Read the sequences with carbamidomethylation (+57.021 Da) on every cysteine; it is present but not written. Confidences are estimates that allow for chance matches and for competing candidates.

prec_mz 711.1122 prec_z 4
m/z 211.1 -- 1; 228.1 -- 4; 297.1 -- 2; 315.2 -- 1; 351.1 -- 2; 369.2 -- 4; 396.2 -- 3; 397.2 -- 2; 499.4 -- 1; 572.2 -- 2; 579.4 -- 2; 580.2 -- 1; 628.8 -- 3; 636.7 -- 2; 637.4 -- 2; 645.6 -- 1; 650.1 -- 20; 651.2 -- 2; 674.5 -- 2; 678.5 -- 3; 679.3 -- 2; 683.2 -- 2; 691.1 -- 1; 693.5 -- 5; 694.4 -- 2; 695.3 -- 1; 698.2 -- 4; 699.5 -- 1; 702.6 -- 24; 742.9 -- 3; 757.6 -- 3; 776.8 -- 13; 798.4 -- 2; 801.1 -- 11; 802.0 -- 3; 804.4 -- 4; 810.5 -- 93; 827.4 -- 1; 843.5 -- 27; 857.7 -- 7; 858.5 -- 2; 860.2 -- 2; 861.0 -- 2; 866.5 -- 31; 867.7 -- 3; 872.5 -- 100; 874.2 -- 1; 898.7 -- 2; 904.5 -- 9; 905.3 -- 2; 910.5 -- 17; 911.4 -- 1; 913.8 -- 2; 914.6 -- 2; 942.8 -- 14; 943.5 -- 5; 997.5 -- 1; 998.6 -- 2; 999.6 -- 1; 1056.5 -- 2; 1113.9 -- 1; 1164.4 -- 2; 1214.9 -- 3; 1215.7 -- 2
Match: INSVTTDNIGLLSQLDHPHFFM[+15.9949]TPK
Probability: 0.99
Chemical formula: C127H197N33O39S; Bonds covered: 10 of 24; Neutral mass: 2840.420 Da
Fragment assignments:
228.1 b2
297.1 b3-H2O
396.2 b4-H2O
579.4 y9(2+)
628.8 y16(3+)
693.5 y11(2+)
742.9 y19(3+)
757.6 y12(2+)
776.8 y20(3+) or b15-H2O(2+)
801.1 y13(2+)
810.5 y21(3+)
857.7 y14(2+)
872.5 y23(3+)
904.5 y24-H2O(3+) or y24-NH3(3+)
910.5 y24(3+)
942.8 y16(2+)
1214.9 y21(2+)

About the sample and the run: Sample conditions: run type: standard; material: synthetic tryptic peptide pool. Measured on Orbitrap Fusion ETD (CID). The fragment scans are low resolution (about ±0.5 m/z). Material: synthetic peptides.